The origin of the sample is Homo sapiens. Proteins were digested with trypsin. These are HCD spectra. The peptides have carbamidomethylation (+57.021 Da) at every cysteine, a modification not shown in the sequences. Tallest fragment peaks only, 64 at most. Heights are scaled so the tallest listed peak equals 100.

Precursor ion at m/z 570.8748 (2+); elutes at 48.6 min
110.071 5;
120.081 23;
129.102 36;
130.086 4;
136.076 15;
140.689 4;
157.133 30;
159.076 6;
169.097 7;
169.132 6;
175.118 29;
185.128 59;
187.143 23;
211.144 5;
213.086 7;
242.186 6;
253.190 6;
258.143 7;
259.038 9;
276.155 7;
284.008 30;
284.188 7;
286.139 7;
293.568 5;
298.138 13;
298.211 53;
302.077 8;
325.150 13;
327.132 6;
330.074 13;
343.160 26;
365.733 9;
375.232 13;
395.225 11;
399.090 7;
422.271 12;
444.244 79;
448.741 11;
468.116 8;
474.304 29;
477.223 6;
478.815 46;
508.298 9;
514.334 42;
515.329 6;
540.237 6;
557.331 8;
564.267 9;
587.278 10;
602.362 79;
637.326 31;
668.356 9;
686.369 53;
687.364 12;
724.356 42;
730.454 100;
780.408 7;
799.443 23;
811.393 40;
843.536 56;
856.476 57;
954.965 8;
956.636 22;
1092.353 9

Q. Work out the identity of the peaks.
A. 175.118 [y1], 375.232 [y3], 474.304 [y4], 602.362 [y5], 730.454 [y6], 365.733 [y6(2+)], 843.536 [y7], 422.271 [y7(2+)], 956.636 [y8], 478.815 [y8(2+)], 514.334 [y9(2+)], 185.128 [b2], 298.211 [b3], 157.133 [a2], 242.186 [internal-LK]

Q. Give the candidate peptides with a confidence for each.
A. LALLKQVSIR, probability 99%

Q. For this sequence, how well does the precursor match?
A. The calculated m/z is 570.8768, so the error is -3.5 ppm.